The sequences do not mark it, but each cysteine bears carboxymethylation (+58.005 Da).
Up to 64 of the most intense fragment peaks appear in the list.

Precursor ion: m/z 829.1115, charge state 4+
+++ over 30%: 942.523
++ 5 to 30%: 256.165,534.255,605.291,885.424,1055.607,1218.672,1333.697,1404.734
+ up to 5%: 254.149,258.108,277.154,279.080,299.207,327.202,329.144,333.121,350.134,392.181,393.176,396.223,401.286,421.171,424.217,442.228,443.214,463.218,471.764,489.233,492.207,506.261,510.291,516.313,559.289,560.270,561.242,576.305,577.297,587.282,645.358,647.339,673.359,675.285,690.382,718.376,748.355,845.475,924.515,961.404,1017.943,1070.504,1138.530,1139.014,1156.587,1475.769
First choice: MM(+15.99)LDQCLELQLFHRDCEQAENWMAAR
Match probability: 30%
Next best: M(+15.99)MLDQCLELQLFHRDCEQAENWMAAR (30%); something unlisted (40%)
Peak identities for the leading candidate: 279.080 is b2 | 748.355 is y6 | 961.404 is y15++ | 1017.943 is y16++ | 1138.530 is y18++

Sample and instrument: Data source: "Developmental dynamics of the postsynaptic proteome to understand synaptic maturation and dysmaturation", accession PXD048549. Organisms in this study: Callithrix jacchus and Mus musculus. Sample conditions: health: normal; time: adult; extract: postsynaptic density fraction. Digested with trypsin. Instrument: Q Exactive HF-X, HCD.